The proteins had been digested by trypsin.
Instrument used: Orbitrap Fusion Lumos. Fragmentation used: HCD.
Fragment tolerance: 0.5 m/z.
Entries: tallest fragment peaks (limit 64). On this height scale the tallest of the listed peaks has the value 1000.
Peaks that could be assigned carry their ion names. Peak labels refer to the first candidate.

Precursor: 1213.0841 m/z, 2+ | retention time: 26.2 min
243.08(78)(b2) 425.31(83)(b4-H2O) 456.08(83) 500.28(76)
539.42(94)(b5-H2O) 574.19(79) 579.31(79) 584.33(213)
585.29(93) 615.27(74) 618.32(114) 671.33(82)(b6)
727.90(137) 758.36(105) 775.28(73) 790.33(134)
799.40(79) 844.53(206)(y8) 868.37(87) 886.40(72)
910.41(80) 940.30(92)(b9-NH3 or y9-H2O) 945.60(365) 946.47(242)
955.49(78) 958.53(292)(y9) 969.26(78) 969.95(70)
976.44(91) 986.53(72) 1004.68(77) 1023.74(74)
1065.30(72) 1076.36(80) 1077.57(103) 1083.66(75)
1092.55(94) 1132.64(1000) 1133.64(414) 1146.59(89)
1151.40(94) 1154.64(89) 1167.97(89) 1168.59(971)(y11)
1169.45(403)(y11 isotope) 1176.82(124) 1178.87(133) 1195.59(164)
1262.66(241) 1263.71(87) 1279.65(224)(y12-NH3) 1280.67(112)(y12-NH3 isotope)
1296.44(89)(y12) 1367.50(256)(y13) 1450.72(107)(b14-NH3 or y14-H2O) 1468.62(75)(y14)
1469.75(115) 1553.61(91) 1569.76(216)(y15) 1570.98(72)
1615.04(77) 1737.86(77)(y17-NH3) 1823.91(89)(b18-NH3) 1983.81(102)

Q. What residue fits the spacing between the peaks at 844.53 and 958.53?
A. The step is 114.00; asparagine (N) has residue mass 114.04 and matches it.

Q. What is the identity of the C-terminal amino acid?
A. Lysine, symbol K.

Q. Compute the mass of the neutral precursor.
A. Using (m/z − 1.00728) × 2, the mass is 2424.154 Da.

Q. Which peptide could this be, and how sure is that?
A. EIISNNGQTTAQPINSGDSVHDK
Estimated probability: 99%

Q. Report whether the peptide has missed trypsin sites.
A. No missed cleavages.

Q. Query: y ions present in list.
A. y8, y9, y11, y12, y13, y14 and y15.

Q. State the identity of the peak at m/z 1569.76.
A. At m/z 1569.76: y15, corresponding to the last 15 residues (TTAQPINSGDSVHDK), charge 1+.